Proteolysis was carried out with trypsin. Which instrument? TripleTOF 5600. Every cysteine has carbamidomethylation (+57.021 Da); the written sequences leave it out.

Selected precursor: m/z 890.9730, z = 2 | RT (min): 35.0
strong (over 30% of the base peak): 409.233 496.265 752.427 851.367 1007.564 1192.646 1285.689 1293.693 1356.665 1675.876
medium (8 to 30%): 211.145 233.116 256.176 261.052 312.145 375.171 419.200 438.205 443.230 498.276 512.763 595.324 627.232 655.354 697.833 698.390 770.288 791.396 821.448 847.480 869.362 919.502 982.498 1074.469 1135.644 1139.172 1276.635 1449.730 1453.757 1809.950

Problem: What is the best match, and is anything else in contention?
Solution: YNPLTGQWILVSPHR
Certainty: 0.99
Other possibilities: none close

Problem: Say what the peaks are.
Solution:
211.15: internal PL
375.17: b3
409.23: y3
496.27: y4
595.32: y5
752.43: y13^2
1007.56: y8
1135.64: y9
1192.65: y10
1276.64: y11-NH3
1285.69: b11
1293.69: y11

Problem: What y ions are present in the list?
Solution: y3, y4, y5, y8, y9, y10, y11 and y13.

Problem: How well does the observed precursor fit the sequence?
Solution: The deviation from the calculated m/z of 890.9783 is -5.9 ppm.

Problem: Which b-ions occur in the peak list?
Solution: b3 and b11.

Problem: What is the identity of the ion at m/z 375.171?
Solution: What appears at m/z 375.171 is b3, namely the first 3 residues (YNP), charge 1+.